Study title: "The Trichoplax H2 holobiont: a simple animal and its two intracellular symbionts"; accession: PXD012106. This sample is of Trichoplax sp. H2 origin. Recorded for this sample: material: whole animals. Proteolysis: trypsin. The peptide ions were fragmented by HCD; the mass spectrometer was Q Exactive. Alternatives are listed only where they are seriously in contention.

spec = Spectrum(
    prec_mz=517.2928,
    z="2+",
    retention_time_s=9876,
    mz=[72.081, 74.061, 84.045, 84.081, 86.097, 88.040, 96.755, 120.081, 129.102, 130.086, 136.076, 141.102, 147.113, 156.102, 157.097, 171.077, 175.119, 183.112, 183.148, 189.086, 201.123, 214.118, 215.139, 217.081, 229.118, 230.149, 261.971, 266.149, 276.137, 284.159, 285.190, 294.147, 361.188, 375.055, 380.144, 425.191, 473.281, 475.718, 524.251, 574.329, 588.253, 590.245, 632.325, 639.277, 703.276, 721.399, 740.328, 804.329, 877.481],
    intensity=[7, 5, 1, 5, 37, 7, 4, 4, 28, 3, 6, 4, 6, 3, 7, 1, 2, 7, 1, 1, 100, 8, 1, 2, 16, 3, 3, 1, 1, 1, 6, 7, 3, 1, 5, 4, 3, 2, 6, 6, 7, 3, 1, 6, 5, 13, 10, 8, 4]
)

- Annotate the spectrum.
  * 175.119 = y1
* 473.281 = y4
* 574.329 = y5
* 721.399 = y6
* 877.481 = y8
* 157.097 = b2
* 214.118 = b3
* 129.102 = a2
* 72.081 = Imm-V
* 74.061 = Imm-T
* 86.097 = Imm-L/I
* 120.081 = Imm-F

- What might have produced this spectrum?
  GVGVFTAINR
P(correct): 0.99
Likely also present: DLTDYMM[+15.9949]K/2 at m/z 516.72, with y1 147.113, b2 229.118, y2 294.147, y3 425.191, y4 588.253, y5 703.276, y6 804.329